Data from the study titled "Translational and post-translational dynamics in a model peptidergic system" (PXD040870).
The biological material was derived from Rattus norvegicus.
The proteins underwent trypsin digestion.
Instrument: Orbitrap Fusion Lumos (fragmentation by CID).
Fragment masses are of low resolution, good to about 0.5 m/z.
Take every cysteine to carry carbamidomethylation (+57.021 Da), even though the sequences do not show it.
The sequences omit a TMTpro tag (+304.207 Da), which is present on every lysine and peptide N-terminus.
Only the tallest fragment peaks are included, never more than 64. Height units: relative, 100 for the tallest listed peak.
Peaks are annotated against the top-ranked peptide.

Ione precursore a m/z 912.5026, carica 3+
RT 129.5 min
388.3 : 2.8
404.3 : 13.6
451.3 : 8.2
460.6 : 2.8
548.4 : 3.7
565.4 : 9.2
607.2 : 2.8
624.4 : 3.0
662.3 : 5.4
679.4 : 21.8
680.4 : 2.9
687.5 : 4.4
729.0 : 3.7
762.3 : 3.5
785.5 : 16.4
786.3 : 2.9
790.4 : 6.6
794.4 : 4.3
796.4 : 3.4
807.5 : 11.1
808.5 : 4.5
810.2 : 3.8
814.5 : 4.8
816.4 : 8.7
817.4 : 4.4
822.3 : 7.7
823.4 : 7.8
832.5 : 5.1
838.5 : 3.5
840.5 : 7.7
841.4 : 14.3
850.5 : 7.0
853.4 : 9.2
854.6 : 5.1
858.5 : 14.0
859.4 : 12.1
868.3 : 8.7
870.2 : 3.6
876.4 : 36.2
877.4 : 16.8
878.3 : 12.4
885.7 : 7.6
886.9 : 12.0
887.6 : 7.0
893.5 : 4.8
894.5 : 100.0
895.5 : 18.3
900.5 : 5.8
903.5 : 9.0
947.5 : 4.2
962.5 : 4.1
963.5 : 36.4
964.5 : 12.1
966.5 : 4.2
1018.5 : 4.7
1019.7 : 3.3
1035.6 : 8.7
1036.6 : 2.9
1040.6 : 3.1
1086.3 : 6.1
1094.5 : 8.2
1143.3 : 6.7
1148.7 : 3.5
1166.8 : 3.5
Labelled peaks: {"404.3": "b1", "451.3": "y1", "548.4": "y2-17", "565.4": "y2", "679.4": "y3", "680.4": "y3+i", "785.5": "b11-18(2+)", "794.4": "b11(2+)", "807.5": "y4", "808.5": "y4+i", "816.4": "b4", "817.4": "b4+i", "838.5": "y12(2+)", "886.9": "y13(2+)", "903.5": "y5-17", "963.5": "b5", "964.5": "b5+i", "1018.5": "y6-17", "1019.7": "y6-17+i", "1035.6": "y6", "1036.6": "y6+i", "1148.7": "y7", "1166.8": "y17(2+)"}
Proposed peptide: VPWEFPPDTTLLDLQNNK
Confidence: firm, 99%
Modifications: only the fixed ones
Molecular formula: C114[13C]14H197N25[15N]4O36
Monoisotopic mass: 2734.4827 Da
Explained intensity: 34%
Source protein: Decorin (Dcn, Q01129)
Position in protein: 70-87
Neutral mass: 2734.486 Da